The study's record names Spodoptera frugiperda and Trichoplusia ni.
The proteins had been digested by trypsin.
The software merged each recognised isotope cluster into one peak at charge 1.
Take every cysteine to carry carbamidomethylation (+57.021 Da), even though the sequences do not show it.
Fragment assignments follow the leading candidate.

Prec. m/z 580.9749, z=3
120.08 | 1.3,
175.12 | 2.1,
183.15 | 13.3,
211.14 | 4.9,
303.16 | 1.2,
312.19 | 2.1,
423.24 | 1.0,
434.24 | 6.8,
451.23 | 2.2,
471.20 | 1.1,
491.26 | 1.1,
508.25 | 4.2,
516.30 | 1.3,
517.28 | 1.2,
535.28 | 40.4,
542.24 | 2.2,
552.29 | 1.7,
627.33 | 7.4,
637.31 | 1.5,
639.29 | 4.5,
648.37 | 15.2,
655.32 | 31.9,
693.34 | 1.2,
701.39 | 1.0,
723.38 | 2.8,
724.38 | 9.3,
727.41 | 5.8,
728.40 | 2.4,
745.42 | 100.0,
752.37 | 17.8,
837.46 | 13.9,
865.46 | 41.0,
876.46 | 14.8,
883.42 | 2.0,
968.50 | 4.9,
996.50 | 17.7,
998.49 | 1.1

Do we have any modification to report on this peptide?
No.

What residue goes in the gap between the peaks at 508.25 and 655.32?
For a gap of 147.07, the match is phenylalanine (F), with residue mass 147.07.

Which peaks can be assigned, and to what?
175.12 (y1), 434.24 (y4), 535.28 (y5), 648.37 (y6), 745.42 (y7), 876.46 (y8), 451.23 (b4), 508.25 (b5), 655.32 (b6), 752.37 (b7), 865.46 (b8), 996.50 (b9), 727.41 (y7-H2O), 728.40 (y7-NH3), 637.31 (b6-H2O), 724.38 (b14-H2O++), 423.24 (a4), 627.33 (a6), 837.46 (a8), 968.50 (a9), 183.15 (int. PI-CO), 211.14 (int. PI), 312.19 (int. PIT), 471.20 (int. EHGF), 120.08 (imm F)

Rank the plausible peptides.
LAEHGFPIMPITASTR (prob. 99%)

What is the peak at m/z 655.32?
The peak at m/z 655.32 comes from b6, that is, the first 6 residues (LAEHGF), charge 1+.